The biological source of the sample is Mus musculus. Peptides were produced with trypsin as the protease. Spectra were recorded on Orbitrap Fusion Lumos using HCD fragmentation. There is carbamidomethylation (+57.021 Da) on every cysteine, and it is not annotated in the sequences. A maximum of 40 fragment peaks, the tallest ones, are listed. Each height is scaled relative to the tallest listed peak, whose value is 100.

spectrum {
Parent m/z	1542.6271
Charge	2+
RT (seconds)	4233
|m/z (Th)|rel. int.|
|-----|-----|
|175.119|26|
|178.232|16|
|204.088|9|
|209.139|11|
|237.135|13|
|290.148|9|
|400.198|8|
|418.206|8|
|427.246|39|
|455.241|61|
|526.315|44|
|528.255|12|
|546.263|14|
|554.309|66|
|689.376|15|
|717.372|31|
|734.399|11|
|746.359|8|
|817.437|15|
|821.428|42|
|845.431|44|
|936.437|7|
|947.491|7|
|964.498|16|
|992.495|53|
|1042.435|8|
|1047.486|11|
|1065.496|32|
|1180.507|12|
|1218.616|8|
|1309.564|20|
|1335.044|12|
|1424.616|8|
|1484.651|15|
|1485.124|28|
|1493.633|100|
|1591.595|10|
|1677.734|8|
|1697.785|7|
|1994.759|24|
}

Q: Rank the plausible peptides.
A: FGIHVYQFPECDS[Phospho]DEDEDFKQQDR
Estimated confidence: 99%

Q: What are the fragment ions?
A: 175.119 (y1 +R), 290.148 (y2 +D), 418.206 (y3 +Q), 546.263 (y4 +Q), 821.428 (y6 +FK), 1065.496 (y8 +ED), 1180.507 (y9 +D), 1309.564 (y10 +E), 1591.595 (y12 +S[Phospho]D), 455.241 (b4), 554.309 (b5 +V), 717.372 (b6 +Y), 845.431 (b7 +Q), 992.495 (b8 +F), 1493.633 (b12), 400.198 (y3-H2O), 528.255 (y4-H2O), 1047.486 (y8-H2O), 1994.759 (y16-H3PO4), 1335.044 (y21-H3PO4++), 427.246 (a4), 526.315 (a5), 689.376 (a6), 817.437 (a7), 964.498 (a8), 209.139 (int HV-CO), 237.135 (int HV)